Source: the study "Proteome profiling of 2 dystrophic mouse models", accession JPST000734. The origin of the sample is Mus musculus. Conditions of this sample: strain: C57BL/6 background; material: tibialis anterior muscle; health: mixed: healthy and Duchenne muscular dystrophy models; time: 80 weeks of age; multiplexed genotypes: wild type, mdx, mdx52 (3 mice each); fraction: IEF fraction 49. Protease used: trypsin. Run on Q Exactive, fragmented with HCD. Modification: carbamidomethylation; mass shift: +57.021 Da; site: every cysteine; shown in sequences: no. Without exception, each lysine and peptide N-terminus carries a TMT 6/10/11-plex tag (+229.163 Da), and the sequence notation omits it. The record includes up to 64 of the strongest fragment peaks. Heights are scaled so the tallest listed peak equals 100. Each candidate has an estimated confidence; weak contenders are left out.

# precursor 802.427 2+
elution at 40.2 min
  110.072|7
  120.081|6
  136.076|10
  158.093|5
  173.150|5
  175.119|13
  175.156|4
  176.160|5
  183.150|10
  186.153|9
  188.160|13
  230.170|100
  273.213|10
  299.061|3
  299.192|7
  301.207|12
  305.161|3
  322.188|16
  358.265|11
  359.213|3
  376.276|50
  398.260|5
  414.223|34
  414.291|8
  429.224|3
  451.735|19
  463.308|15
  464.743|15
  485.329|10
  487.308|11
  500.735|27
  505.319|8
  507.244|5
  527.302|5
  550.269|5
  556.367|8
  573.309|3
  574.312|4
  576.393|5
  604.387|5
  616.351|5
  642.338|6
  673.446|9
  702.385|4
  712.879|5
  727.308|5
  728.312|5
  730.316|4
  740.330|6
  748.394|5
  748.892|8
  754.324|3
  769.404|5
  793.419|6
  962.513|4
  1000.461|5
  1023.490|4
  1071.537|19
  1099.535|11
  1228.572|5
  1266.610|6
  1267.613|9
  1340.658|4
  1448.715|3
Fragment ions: 376.28 y1, 505.32 y2, 604.39 y3, 301.21 b1, 414.29 b2, 485.33 b3, 556.37 b4, 1000.46 b8, 1099.54 b9, 1228.57 b10, 358.27 y1-H2O, 487.31 y2-H2O, 740.33 y4-NH3, 273.21 a1, 1071.54 a9, 793.42 prec-H2O 2+, 136.08 immonium Y, 230.17 tag ion
ID: ALAAAGYDVEK + a calcium ion in place of two protons (+37.947 Da) (site open), 90%